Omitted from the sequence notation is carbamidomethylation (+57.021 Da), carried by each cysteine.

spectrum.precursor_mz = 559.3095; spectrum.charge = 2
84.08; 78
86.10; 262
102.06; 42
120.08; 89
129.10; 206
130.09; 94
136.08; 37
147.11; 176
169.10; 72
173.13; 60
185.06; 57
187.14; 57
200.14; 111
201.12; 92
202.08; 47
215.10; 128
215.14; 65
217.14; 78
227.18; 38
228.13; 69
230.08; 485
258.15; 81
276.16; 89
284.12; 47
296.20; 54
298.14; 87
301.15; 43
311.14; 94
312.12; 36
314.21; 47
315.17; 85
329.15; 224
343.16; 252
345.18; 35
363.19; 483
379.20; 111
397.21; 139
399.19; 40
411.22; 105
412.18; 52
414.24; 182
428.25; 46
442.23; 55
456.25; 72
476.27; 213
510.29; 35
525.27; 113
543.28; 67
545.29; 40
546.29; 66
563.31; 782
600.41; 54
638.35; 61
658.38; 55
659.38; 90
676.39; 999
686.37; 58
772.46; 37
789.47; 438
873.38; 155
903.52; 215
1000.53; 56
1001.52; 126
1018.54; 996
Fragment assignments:
m/z 147.11: y1
m/z 276.16: y2
m/z 363.19: y3
m/z 476.27: y4
m/z 563.31: y5
m/z 676.39: y6
m/z 789.47: y7
m/z 903.52: y8
m/z 1018.54: y9
m/z 215.10: b2
m/z 329.15: b3
m/z 442.23: b4
m/z 129.10: y1-H2O
m/z 130.09: y1-NH3
m/z 258.15: y2-H2O
m/z 345.18: y3-H2O
m/z 545.29: y5-H2O
m/z 658.38: y6-H2O
m/z 1000.53: y9-H2O
m/z 1001.52: y9-NH3
m/z 311.14: b3-H2O
m/z 312.12: b3-NH3
m/z 301.15: a3
m/z 414.24: a4
m/z 173.13: int(LS-CO)
m/z 200.14: int(NI-CO)
m/z 201.12: int(LS)
m/z 202.08: int(N(+0.98)N-CO)
m/z 227.18: int(IL)
m/z 228.13: int(NI)
m/z 230.08: int(N(+0.98)N)
m/z 296.20: int(ILS-H2O)
m/z 314.21: int(ILS)
m/z 343.16: int(N(+0.98)NI)
m/z 428.25: int(NILS)
m/z 456.25: int(N(+0.98)NIL)
m/z 84.08: imm. K-NH3
m/z 86.10: imm. L/I
m/z 102.06: imm. E
Top candidate: VN(+0.98)NILSISEK (prob. 99%)
Modified residues: deamidation on N2; Theoretical neutral mass: 1116.6027 Da; Precursor error: +1.6 ppm; Explained intensity: 80%; Cleavages seen: 9 of 9; Precursor neutral mass: 1116.604 Da

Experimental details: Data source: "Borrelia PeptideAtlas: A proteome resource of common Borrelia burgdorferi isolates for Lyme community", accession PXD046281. Organism(s): Borreliella burgdorferi. Sample details: run type: fraction series; strain: B31-5A4; extract: total proteome, high pH reversed-phase fractionation; fraction: fraction 11.